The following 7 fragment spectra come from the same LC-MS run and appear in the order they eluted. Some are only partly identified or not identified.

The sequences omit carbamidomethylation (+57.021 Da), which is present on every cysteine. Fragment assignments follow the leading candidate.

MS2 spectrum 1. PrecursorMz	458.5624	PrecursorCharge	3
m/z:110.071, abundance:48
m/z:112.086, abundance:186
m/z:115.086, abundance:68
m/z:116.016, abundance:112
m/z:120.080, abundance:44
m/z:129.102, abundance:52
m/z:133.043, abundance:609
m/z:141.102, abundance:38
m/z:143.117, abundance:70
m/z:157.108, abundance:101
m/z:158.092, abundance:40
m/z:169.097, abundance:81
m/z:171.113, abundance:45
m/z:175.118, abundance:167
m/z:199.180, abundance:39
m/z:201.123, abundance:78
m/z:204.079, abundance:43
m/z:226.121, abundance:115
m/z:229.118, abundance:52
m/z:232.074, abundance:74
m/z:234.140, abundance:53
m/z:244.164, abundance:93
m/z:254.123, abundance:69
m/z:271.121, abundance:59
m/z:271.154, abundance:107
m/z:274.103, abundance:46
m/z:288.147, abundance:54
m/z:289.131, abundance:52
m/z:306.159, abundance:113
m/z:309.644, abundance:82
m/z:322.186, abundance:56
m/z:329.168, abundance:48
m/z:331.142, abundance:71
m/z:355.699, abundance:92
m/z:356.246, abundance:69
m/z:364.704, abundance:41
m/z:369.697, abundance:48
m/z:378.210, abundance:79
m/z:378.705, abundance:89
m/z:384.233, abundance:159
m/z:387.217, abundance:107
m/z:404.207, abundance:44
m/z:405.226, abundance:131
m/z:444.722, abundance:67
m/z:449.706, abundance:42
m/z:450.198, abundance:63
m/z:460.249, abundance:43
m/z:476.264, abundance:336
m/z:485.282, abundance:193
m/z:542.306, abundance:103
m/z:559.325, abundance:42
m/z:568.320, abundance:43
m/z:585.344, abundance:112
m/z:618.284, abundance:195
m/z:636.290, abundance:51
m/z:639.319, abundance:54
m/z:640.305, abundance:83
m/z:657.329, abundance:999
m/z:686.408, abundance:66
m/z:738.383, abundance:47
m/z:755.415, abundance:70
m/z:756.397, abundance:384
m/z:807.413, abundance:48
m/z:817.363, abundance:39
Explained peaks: -
Assignment: unknown

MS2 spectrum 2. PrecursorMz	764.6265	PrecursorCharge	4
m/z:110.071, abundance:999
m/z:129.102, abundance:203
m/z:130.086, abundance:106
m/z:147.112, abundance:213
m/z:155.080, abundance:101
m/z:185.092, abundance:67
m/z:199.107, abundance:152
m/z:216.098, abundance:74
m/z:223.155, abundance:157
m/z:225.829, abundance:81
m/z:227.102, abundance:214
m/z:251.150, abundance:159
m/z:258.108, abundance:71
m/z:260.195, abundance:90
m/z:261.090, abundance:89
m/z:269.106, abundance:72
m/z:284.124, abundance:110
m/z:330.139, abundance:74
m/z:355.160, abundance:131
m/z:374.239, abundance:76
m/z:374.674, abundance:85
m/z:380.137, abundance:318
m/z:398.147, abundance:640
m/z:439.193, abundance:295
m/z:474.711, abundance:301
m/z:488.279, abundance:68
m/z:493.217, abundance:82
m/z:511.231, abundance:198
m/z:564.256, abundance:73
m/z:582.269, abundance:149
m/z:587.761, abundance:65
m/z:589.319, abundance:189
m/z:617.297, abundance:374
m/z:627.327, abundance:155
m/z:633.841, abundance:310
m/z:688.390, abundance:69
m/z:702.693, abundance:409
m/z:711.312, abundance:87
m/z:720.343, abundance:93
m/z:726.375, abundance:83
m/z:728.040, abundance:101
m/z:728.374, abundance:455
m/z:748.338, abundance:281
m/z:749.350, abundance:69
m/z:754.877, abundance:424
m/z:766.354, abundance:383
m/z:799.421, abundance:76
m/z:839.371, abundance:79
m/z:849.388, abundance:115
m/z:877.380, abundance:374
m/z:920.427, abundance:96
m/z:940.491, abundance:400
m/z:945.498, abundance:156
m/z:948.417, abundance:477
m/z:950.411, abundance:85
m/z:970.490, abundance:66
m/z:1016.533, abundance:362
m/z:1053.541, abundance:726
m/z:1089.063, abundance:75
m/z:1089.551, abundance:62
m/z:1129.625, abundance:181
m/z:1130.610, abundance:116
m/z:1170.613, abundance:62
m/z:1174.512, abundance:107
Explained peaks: {"147.112": "y1 +K", "970.490": "y10", "1170.613": "y12 +SL", "940.491": "y19++", "627.327": "y19+++", "1053.541": "y21++ +PE", "702.693": "y21+++", "1089.063": "y22++ +A", "726.375": "y22+++", "617.297": "b7", "748.338": "b8 +M", "374.674": "b8++", "877.380": "b9 +E", "439.193": "b9++", "948.417": "b10 +A", "474.711": "b10++", "1174.512": "b12 +PE", "587.761": "b12++", "129.102": "y1-H2O", "130.086": "y1-NH3", "633.841": "y13-NH3++", "720.343": "a8", "849.388": "a9", "920.427": "a10", "155.080": "internal-PG", "199.107": "internal-PE-CO", "216.098": "internal-SGA", "227.102": "internal-PE", "258.108": "internal-GEA", "261.090": "internal-ME", "284.124": "internal-EPG", "355.160": "internal-PGEA", "110.071": "H immonium"}
Assignment: RGSTSGAMEAPEPGEALELSLAGAHGHGVHK selected as M+2
Confidence in the match: fairly high
Lower-ranked matches: none close
Monoisotopic mass: 3052.4785 Da
Matched intensity: 59%
Bonds covered: 8 of 30
Species: Homo sapiens
Order taken from the database: R1-A7, P11-E12, P13-L19, S20-L21, A22-H30

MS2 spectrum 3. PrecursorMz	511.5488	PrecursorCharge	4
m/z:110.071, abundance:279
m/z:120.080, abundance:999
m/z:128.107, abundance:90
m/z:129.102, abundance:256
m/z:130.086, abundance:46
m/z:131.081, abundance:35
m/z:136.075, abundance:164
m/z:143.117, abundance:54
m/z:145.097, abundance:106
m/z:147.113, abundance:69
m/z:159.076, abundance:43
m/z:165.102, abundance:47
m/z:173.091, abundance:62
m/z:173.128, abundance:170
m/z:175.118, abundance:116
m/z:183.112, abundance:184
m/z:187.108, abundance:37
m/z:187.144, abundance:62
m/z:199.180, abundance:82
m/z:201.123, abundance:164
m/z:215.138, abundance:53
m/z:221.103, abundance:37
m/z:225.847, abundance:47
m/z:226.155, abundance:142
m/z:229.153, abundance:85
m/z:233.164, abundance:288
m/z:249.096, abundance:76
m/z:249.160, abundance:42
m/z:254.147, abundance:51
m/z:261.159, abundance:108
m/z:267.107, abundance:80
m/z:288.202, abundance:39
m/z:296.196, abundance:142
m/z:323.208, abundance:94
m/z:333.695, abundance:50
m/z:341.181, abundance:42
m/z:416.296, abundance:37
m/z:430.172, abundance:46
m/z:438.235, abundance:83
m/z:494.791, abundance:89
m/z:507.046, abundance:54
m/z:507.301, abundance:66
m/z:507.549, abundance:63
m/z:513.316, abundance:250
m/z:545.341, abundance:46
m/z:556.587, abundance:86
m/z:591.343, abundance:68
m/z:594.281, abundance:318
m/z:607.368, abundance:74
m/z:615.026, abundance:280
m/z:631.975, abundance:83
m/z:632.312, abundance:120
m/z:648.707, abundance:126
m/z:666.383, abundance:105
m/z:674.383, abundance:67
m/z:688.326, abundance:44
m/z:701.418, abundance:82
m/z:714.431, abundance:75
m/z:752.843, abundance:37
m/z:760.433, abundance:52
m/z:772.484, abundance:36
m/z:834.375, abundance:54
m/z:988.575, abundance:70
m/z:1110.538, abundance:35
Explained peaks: {"229.153": "y2 +PL", "666.383": "y6", "333.695": "y6++", "988.575": "y9 +PPK", "494.791": "y9++", "607.368": "y11++ +PK", "714.431": "y13++ +TI", "591.343": "y17+++", "615.026": "y18+++ +A", "648.707": "y19+++ +T", "201.123": "b2 +VT", "183.112": "b2-H2O", "254.147": "b3-H2O", "341.181": "b4-H2O", "173.128": "a2", "507.046": "p-H2O++++", "507.301": "p-NH3++++", "323.208": "internal-PKP", "438.235": "internal-KPPD", "507.549": "p-NH3++++ 13C"}
Assignment: VTASSGITIPKPPKPPDKPL
Confidence in the match: fairly high
Lower-ranked matches: none close
Monoisotopic mass: 2042.1776 Da
Matched intensity: 29%
Bonds covered: 8 of 19
Species: Homo sapiens
Order taken from the database: S4-I7, T8-I9, P10-K11, P12-K14, P15-K18, P19-L20

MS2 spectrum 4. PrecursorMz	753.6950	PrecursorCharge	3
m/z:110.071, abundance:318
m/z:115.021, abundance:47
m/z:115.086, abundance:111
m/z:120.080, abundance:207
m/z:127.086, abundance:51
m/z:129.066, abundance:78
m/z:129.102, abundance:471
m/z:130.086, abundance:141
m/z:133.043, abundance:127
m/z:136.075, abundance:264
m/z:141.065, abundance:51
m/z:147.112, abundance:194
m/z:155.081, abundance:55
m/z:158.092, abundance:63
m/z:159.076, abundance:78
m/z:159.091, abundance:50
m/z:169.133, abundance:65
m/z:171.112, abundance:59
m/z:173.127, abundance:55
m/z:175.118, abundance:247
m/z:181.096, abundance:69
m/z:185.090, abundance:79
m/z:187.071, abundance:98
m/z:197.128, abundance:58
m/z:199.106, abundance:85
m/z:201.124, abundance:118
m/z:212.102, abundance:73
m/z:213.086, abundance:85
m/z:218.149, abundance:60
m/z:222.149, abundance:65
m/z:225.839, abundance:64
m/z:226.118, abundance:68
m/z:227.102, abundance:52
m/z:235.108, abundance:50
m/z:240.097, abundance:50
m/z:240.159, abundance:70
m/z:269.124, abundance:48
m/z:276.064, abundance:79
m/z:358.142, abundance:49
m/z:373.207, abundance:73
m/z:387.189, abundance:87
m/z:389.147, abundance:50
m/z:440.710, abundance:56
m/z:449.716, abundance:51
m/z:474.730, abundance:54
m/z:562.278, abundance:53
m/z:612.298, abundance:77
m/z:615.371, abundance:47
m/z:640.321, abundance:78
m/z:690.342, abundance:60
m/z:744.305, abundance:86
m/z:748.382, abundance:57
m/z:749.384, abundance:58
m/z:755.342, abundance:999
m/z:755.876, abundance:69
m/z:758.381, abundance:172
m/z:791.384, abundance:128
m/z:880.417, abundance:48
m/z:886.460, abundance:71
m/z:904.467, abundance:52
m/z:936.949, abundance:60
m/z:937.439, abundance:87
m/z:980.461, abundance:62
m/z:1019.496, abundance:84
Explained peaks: {"147.112": "y1 +K", "218.149": "y2 +A", "562.278": "y5 +QDT", "690.342": "y6 +Q", "791.384": "y7 +T", "904.467": "y8 +I", "1019.496": "y9 +D", "758.381": "y14++", "936.949": "y17++ +PME", "980.461": "y18++ +S", "187.071": "b2 +GE", "387.189": "b4 +IS", "129.102": "y1-H2O", "130.086": "y1-NH3", "201.124": "y2-NH3", "886.460": "y8-H2O", "749.384": "y14-H2O++", "159.076": "a2", "358.142": "internal-PME", "612.298": "internal-PQGTLD"}
Assignment: GEISPMEPQGTLDITQQDTAK
Confidence in the match: high
Lower-ranked matches: none close
Monoisotopic mass: 2258.0736 Da
Matched intensity: 32%
Bonds covered: 11 of 20
Species: Homo sapiens
Order taken from the database: G1-E2, P5-E7, P8-L12, Q17-T19

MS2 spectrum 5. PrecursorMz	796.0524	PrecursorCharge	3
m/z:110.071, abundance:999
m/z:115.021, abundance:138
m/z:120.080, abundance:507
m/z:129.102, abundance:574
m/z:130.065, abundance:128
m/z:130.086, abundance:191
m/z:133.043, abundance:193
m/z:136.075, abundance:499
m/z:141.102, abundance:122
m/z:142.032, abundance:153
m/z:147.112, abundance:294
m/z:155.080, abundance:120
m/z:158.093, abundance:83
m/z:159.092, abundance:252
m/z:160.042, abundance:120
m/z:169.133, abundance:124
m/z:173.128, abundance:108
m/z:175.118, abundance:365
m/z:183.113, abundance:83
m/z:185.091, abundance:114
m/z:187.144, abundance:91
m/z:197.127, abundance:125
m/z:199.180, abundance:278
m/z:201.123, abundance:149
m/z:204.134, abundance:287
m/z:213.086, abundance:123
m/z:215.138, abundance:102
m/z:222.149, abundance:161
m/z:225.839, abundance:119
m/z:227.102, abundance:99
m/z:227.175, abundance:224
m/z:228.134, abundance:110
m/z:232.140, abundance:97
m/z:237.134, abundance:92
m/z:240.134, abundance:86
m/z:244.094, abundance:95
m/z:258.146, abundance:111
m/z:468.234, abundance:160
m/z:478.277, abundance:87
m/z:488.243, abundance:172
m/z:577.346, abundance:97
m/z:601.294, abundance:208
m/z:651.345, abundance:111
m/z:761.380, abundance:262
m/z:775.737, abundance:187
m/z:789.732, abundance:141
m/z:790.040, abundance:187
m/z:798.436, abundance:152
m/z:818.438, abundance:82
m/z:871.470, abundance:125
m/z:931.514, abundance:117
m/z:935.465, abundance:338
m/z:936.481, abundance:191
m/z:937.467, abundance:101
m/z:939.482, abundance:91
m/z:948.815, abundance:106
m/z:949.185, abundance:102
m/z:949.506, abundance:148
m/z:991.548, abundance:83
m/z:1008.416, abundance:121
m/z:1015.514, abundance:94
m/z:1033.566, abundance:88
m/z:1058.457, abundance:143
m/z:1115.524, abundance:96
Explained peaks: {"147.112": "y1 +K", "204.134": "y2 +G", "935.465": "y8", "468.234": "y8++", "258.146": "b2 +KE", "818.438": "b7", "931.514": "b8 +L", "129.102": "y1-H2O", "130.086": "y1-NH3", "871.470": "y8-CH4SO", "240.134": "b2-H2O", "790.040": "p-NH3+++", "120.080": "F immonium", "133.043": "C(cam) immonium"}
Assignment: KEVFLSNLEETCPM[Oxidation]TCILGK selected as M+1
Confidence in the match: medium
Lower-ranked matches: none close

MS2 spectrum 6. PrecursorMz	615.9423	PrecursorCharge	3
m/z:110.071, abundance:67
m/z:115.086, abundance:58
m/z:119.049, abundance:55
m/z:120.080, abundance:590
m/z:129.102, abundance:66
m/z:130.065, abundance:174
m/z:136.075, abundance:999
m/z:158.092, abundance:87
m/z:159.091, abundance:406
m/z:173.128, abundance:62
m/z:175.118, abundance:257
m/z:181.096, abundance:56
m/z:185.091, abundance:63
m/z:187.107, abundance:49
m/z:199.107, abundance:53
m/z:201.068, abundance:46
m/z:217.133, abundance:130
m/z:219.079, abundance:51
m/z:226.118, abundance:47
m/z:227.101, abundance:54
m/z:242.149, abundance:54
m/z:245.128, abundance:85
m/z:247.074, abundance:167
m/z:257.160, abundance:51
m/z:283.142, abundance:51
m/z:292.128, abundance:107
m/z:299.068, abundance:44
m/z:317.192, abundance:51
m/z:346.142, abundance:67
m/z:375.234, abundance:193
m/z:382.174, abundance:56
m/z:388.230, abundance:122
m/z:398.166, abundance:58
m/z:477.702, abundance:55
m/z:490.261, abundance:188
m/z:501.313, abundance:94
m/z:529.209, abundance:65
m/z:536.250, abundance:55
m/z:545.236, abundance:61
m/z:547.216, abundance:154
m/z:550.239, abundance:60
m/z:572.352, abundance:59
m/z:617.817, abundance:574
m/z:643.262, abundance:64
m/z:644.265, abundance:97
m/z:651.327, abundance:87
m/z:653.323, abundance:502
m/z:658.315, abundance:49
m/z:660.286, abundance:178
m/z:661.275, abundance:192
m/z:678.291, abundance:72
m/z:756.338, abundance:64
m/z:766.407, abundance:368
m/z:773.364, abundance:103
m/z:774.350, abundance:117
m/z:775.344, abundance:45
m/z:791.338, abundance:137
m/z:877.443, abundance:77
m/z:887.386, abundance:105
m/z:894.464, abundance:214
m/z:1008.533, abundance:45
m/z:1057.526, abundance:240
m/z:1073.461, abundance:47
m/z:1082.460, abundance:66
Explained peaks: -
Assignment: unassigned

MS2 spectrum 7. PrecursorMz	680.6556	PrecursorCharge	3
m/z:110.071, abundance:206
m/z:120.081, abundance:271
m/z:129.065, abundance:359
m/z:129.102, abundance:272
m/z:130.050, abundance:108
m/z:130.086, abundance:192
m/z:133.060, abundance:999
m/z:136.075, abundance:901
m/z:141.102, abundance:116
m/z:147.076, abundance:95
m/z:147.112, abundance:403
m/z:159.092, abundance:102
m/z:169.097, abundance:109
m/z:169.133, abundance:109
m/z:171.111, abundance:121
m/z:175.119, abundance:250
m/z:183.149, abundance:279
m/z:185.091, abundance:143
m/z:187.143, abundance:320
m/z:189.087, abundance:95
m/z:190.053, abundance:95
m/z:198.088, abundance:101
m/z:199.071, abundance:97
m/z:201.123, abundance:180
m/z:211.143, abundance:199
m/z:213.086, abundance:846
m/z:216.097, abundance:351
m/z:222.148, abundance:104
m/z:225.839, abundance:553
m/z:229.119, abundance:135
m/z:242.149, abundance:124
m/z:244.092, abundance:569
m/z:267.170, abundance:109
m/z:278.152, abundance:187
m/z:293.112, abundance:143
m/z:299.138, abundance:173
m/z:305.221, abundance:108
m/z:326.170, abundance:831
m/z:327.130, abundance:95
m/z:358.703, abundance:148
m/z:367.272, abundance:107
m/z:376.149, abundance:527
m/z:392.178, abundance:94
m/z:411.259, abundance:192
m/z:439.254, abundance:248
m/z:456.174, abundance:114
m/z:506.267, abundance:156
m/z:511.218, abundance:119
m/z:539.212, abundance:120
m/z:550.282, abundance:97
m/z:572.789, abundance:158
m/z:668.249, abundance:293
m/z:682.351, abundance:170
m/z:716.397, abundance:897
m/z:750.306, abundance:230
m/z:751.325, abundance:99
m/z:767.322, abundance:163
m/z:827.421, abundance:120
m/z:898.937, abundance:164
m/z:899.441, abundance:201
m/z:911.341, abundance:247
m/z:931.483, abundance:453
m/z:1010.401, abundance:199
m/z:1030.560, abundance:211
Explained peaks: {"147.112": "y1 +K", "278.152": "y2 +M", "506.267": "y4 +DL", "716.397": "y6 +PI", "358.703": "y6++", "931.483": "y8 +SQ", "1030.560": "y9 +V", "898.937": "y15++", "244.092": "b2 +N[Deamidated]Q", "456.174": "b4 +PD", "911.341": "b7 +YYE", "1010.401": "b8 +V", "129.102": "y1-H2O", "130.086": "y1-NH3", "827.421": "y7-NH3", "216.097": "a2", "326.170": "internal-PID", "376.149": "internal-PDY", "392.178": "internal-YEV", "439.254": "internal-PIDL", "539.212": "internal-PDYY", "668.249": "internal-PDYYE", "767.322": "internal-PDYYEV", "136.075": "Y immonium", "899.441": "y15++ 13C"}
Assignment: N[Deamidated]QPDYYEVVSQPIDLMK
Confidence in the match: fairly high
Lower-ranked matches: NQ[Deamidated]PDYYEVVSQPIDLMK, very low
Positional isomers that this scan does not fully resolve.
Monoisotopic mass: 2038.9558 Da
Matched intensity: 50%
Bonds covered: 9 of 16
Species: Homo sapiens
Order taken from the database: N1-Q2, P3-D4, Y5-E7, S10-Q11, P12-I13, D14-L15

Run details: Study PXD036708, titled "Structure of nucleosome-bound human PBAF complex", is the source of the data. The sample was prepared from Homo sapiens. Structural study of the recombinant 13-subunit human PBAF chromatin remodeling complex bound to an in vitro acetylated nucleosome in the ADP-BeF3 state. Cross-linking mass spectrometry of the PBAF-nucleosome complex supported cryo-EM model building; the three runs are repeat injections of one cross-linked sample. PBAF (expressed in Expi293F cells) mixed 1:1 with acetylated nucleosome plus ADP-BeF3, cross-linked with DSS, acetone precipitated, reduced, alkylated, trypsin digested, C18 desalted; EASY-nLC, Q Exactive DDA, pLink2 analysis. Peptides were generated by digestion with trypsin. How were the spectra acquired? On Q Exactive, using HCD.